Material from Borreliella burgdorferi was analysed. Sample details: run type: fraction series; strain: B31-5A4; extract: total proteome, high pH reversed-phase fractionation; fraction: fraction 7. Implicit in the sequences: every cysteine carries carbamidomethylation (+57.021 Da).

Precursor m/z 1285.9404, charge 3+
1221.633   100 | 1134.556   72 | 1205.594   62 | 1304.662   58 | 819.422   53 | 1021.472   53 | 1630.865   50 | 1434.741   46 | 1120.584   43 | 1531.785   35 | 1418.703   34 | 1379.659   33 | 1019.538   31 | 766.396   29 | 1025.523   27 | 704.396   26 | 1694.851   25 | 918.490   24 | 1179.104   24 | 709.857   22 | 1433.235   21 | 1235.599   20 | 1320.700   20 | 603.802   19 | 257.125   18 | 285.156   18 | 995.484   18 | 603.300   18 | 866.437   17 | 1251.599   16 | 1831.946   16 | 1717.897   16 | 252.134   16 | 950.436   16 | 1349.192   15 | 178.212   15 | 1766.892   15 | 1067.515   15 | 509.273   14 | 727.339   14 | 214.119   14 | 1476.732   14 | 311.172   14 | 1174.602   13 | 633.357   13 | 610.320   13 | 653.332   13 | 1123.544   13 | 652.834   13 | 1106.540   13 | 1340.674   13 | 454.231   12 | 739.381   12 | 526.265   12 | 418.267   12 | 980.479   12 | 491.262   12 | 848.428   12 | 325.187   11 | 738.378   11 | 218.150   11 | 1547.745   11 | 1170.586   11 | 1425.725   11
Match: no confident match
Observed mass: 3854.799 Da